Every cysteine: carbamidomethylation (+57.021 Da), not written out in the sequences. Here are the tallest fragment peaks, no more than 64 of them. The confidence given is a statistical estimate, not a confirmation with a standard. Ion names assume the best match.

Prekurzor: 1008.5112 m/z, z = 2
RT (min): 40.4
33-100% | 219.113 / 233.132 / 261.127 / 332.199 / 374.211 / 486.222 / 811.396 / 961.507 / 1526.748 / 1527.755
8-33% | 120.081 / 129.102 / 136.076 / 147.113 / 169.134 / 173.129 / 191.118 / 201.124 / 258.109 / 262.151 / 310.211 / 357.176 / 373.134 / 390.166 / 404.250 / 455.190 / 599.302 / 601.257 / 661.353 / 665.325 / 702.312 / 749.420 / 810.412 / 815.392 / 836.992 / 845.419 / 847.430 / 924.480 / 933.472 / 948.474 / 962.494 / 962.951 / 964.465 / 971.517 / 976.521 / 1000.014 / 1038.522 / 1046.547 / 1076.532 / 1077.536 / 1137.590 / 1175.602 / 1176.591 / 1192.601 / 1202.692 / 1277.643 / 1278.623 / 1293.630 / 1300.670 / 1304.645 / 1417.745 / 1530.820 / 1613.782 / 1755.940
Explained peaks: 147.113 [y1], 749.420 [y6], 961.507 [y8], 1076.532 [y9], 1175.602 [y10], 1304.645 [y11], 1530.820 [y13], 357.176 [b3], 486.222 [b4], 599.302 [b5], 129.102 [y1-H2O], 374.211 [y3-NH3], 847.430 [y7-NH3], 201.124 [a2], 1000.014 [p-NH3^2], 373.134 [DQE internal], 702.312 [PDTKEM internal], 1077.536 [y9 13C]
Leading candidate: LDQEIIEVDPDTKEMLK, probability 99%
Mods: none | Formula: C87H146N20O32S | Precursor error: -2.7 ppm | Cleavages seen: 9 of 16 | Termini: one end was not made by the enzyme | Residues whose order the peaks leave open: L1-Q3, P10-D11, T12-L16

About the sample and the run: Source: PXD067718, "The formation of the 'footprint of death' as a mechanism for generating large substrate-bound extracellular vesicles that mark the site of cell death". Sampled organism(s): Homo sapiens. Recorded for this sample: strain: A431; treatment: BH3-mimetic cocktail (ABT-737 plus S63845); dose: 2.5 µM ABT-737, 0.5 µM S63845. Proteins were cut into peptides with trypsin. Setup: Orbitrap Eclipse, HCD.